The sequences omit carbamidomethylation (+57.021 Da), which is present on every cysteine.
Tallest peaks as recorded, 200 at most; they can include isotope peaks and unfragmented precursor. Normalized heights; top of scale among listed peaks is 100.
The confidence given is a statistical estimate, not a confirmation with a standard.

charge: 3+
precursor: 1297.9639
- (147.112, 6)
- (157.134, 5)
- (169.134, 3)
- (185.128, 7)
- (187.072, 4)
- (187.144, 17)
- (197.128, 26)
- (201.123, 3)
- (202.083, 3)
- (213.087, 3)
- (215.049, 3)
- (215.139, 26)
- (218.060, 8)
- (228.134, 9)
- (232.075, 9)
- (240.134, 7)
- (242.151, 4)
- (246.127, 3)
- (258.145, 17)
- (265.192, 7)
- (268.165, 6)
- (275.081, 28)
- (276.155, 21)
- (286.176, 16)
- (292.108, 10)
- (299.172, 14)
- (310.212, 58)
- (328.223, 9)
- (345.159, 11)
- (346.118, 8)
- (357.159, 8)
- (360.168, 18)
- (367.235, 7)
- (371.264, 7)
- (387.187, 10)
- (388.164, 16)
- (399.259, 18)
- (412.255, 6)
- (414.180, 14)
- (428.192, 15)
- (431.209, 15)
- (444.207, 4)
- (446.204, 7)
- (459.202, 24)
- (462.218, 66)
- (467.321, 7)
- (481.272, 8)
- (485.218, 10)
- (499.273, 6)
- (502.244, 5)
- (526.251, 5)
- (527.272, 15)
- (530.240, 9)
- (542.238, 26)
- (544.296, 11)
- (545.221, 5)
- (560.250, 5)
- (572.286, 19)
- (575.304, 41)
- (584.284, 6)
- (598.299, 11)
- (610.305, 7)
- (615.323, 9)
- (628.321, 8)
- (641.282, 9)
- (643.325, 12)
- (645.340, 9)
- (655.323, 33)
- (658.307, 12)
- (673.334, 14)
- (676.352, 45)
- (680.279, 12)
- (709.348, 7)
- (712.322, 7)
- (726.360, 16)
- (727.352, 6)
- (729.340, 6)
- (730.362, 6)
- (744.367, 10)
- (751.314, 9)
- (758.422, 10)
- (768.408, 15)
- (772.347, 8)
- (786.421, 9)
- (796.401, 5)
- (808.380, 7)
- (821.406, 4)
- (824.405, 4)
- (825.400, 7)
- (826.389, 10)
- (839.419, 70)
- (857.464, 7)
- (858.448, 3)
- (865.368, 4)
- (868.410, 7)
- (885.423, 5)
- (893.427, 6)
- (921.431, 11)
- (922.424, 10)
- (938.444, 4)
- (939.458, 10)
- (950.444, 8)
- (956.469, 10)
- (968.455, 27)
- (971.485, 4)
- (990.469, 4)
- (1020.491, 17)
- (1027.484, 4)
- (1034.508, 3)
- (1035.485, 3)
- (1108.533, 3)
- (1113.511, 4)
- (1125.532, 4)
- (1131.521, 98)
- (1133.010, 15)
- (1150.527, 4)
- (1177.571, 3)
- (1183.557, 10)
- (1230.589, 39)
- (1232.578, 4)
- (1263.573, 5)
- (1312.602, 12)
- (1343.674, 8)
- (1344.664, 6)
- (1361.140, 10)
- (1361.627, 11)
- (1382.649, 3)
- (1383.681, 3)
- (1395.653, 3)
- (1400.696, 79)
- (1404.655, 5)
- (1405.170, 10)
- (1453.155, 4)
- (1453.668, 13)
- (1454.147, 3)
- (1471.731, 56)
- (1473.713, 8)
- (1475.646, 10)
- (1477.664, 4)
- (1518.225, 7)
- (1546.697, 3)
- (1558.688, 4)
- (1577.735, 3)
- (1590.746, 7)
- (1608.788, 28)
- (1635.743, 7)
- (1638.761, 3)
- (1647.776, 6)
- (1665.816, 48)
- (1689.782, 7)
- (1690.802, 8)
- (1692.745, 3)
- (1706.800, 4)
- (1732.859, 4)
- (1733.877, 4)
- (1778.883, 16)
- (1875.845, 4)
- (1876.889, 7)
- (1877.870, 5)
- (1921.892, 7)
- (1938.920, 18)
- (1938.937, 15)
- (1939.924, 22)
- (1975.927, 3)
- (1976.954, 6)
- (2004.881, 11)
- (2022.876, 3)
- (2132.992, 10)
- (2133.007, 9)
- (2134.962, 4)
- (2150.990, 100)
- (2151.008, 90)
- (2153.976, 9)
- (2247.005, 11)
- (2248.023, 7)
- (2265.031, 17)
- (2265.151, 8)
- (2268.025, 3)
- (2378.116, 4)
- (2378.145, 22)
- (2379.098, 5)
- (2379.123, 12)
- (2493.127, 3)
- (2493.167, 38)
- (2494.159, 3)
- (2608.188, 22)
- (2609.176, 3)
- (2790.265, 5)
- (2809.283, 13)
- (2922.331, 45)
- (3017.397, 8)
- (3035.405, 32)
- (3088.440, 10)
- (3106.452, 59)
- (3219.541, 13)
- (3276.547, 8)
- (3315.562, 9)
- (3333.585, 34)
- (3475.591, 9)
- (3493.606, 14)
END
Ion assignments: 147.11 [y1] | 276.16 [y2] | 462.22 [y4] | 575.30 [y5] | 676.35 [y6] | 839.42 [y7] | 968.46 [y8] | 1131.52 [y9] | 1230.59 [y10] | 1343.67 [y11] | 1400.70 [y12] | 1471.73 [y13] | 1608.79 [y14] | 1665.82 [y15] | 1778.88 [y16] | 1938.92 [y17] | 1027.48 [y18^2] | 2151.01 [y19] | 2265.03 [y20] | 2378.15 [y21] | 2493.17 [y22] | 2608.19 [y23] | 1361.14 [y24^2] | 1404.66 [y25^2] | 2922.33 [y26] | 3035.41 [y27] | 1518.23 [y27^2] | 3106.45 [y28] | 3219.54 [y29] | 3276.55 [y30] | 3333.59 [y31] | 3493.61 [y32] | 215.14 [b2] | 328.22 [b3] | 399.26 [b4] | 673.33 [b7] | 786.42 [b8] | 857.46 [b9] | 258.15 [y2-H2O] | 387.19 [y3-H2O] | 444.21 [y4-H2O] | 821.41 [y7-H2O] | 950.44 [y8-H2O] | 1113.51 [y9-H2O] | 1383.68 [y12-NH3] | 824.41 [y15-H2O^2] | 1921.89 [y17-NH3] | 2132.99 [y19-H2O] | 2790.27 [y25-H2O] | 1395.65 [y25-H2O^2] | 1453.16 [y26-NH3^2] | 3017.40 [y27-H2O] | 3088.44 [y28-H2O] | 3315.56 [y31-H2O] | 3475.59 [y32-H2O] | 197.13 [b2-H2O] | 310.21 [b3-H2O] | 598.30 [b6-H2O] | 655.32 [b7-H2O] | 768.41 [b8-H2O] | 187.14 [a2] | 371.26 [a4] | 645.34 [a7] | 758.42 [a8] | 157.13 [internal LA-CO] | 185.13 [internal LA] | 187.07 [internal GE] | 201.12 [internal SL] | 202.08 [internal NS] | 213.09 [internal PD] | 218.06 [internal CG] | 228.13 [internal LN] | 232.08 [internal AC] | 242.15 [internal GIA] | 268.17 [internal TLA-H2O] | 275.08 [internal CGG] | 286.18 [internal TLA] | 299.17 [internal ALN] | 345.16 [internal LAC] | 346.12 [internal ACGG] | 388.16 [internal CGGI] | 412.26 [internal IALN] | 446.20 [internal TLAC] | 680.28 [internal PDCLGH] | 1453.67 [y26-NH3^2 13C] | 1939.92 [y17 13C] | 2494.16 [y22 13C] | 2609.18 [y23 13C]
Top candidate: LTLACGGIALNSLDDLNPDCLGHAGLVYEYTLGEEK
Reliability: 0.99
Modifications: only the fixed ones
Molecular formula: C169H267N43O58S2
Monoisotopic mass: 3890.8707 Da
Error: -0.2 ppm
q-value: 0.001
Organism: Cricetulus griseus
Residues whose order the peaks leave open: L1-T2, G33-E34

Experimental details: Material from Cricetulus griseus was analysed. Experimental condition: strain: CHO cells; material: cells; extract: membrane fraction. The peptides result from digestion with trypsin. Recorded on Q Exactive HF. Note that fragments of known charge are reported as if singly charged.